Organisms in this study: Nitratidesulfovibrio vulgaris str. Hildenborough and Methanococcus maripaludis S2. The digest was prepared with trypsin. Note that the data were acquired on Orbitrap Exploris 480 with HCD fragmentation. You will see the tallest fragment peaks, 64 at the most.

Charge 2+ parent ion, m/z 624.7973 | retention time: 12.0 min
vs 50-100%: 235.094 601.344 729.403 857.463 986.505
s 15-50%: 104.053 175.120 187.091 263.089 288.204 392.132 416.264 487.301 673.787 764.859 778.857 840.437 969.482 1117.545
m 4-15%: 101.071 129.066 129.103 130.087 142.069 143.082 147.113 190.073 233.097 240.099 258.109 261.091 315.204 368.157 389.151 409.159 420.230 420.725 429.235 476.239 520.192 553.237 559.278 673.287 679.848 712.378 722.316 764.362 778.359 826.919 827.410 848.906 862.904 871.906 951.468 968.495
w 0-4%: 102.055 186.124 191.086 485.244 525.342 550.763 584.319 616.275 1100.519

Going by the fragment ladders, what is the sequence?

At charge 2+, a precursor m/z of 624.7973 gives a neutral mass of 1247.580 Da.

y series | from C-terminus | start H2O + H+ (19.018):
y1 175.120: +156.102 = R
y2 288.204: +113.084 = L/I
y3 416.264: +128.060 = Q
y4 487.301: +71.037 = A
y5 601.344: +114.043 = N
y6 729.403: +128.059 = Q
y7 857.463: +128.060 = Q
y8 986.505: +129.042 = E
y9 1117.545: +131.040 = M
Final y -> MH+: 131.04 = M

The b series is read from the N-terminus and starts from a proton (1.007):
b2 263.089: +262.082 = tentatively D + F, or D + M(+15.99), or M + M, order unknown
b3 392.132: +129.043 = E
b4 520.192: +128.060 = Q

Sequence matched: MMEQQNAQIR (theoretical mass 1247.575 Da). These steps cannot tell L from I.

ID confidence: 99%
Peak assignments: {"986.51": "y8", "729.40": "y6", "857.46": "y7", "235.09": "a2", "601.34": "y5", "263.09": "b2", "104.05": "Imm-M", "487.30": "y4", "1117.55": "y9", "175.12": "y1", "969.48": "y8-NH3", "416.26": "y3", "840.44": "y7-NH3", "392.13": "b3", "288.20": "y2", "712.38": "y6-NH3", "240.10": "internal EQ-H2O", "968.50": "y8-H2O", "261.09": "internal ME", "101.07": "Imm-Q", "258.11": "internal EQ", "389.15": "internal MEQ", "520.19": "b4", "559.28": "y9^2+", "233.10": "internal ME-CO", "420.73": "y7-NH3^2+", "429.24": "y7^2+", "584.32": "y5-NH3", "102.06": "Imm-E", "1100.52": "y9-NH3", "485.24": "y8-NH3^2+", "550.76": "y9-NH3^2+"}